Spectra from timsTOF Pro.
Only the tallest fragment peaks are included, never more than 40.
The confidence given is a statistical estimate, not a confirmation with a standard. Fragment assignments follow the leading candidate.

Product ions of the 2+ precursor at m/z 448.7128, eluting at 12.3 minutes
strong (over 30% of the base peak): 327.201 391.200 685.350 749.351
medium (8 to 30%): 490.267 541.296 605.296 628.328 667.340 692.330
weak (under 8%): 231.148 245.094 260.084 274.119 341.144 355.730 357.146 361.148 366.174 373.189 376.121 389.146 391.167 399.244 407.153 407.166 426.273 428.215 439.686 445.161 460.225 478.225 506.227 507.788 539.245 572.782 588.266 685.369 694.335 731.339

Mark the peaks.
391.200 y3, 490.267 y4, 605.296 y5, 692.330 y6, 749.351 y7, 407.153 b4, 506.227 b5, 327.201 y3-CH4SO, 373.189 y3-H2O, 426.273 y4-CH4SO, 541.296 y5-CH4SO, 588.266 y5-NH3, 628.328 y6-CH4SO, 685.350 y7-CH4SO, 731.339 y7-H2O, 366.174 y7-H2O++, 274.119 b3-H2O, 389.146 b4-H2O, 245.094 internal PM(ox)

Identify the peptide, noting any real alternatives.
FGSDVPM(ox)K, near certain